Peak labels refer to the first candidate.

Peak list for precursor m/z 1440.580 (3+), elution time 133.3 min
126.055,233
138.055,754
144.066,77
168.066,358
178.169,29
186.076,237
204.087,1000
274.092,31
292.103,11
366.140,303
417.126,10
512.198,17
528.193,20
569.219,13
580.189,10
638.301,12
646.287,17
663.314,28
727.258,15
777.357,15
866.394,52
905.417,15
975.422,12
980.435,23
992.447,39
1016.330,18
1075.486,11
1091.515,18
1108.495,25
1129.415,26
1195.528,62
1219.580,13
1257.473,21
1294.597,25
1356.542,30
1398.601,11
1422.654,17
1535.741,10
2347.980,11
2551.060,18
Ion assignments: y6 = 663.31; y7 +N = 777.36; y9 +GA = 905.42; y10 +S = 992.45; y11 +V = 1091.52; y12 +Q = 1219.58; b4 = 417.13; b5 +Y = 580.19; b6 +F = 727.26; b8 +C[Carbamidomethyl]E = 1016.33; b9 +L = 1129.42; b10 +Q = 1257.47; b11 +V = 1356.54; y6-NH3 = 646.29; y10-NH3 = 975.42; oxonium HexNAc fragment = 138.06; oxonium HexNAc fragment = 144.07; oxonium HexNAc-2H2O = 168.07; oxonium HexNAc-H2O = 186.08; oxonium HexNAc = 204.09; oxonium HexHexNAc = 366.14; oxonium HexHexNAcFuc = 512.20; oxonium Hex2HexNAc = 528.19; Y0 = 2347.98; Y1 = 2551.06
Best candidate: DEGDYFC[Carbamidomethyl]ELQVSGANPMSSNK with an N-glycan of about 1972 Da, composition not settled
Chance of being right: 0.90
Precursor neutral mass: 4318.718 Da

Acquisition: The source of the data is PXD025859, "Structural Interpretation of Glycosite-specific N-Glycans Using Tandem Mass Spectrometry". The sample: organism: Mus musculus; material: brain; treatment: untreated; extract: C18 desalting, MAX then HILIC glycopeptide enrichment. Proteins were proteolysed with trypsin. Fragment spectra were generated by HCD and measured on Orbitrap Fusion Lumos.